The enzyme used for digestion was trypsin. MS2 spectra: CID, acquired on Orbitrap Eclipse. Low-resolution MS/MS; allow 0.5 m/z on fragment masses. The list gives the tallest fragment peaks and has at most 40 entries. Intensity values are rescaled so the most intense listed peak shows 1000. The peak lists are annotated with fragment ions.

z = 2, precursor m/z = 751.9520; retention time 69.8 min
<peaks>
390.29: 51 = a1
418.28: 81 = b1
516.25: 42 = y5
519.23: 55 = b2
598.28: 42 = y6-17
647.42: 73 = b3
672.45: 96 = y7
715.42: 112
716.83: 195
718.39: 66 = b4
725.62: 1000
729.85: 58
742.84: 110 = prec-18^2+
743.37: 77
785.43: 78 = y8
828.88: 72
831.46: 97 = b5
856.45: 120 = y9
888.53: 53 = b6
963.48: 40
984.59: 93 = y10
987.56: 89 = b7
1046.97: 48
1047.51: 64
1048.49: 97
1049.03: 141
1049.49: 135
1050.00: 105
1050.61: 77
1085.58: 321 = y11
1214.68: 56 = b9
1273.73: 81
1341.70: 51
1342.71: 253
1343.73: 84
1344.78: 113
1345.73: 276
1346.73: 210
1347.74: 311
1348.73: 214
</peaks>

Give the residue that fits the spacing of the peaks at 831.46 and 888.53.
Gap: 57.07 | Match: glycine (G) | Residue mass: 57.02

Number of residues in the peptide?
12 residues long.

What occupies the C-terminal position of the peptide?
The residue is arginine (R).

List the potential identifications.
- (+304.21)-LTQALGVQVGGR: 0.99

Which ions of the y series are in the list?
y5, y7, y8, y9, y10 and y11.

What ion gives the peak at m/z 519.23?
At m/z 519.23 the ion is b2, which denotes the first 2 residues (LT), charge 1+.

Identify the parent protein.
Ribosomal RNA small subunit methyltransferase I (rsmI, A0A291Q9S1), residues 49 to 60.

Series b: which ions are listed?
b1, b2, b3, b4, b5, b6, b7 and b9.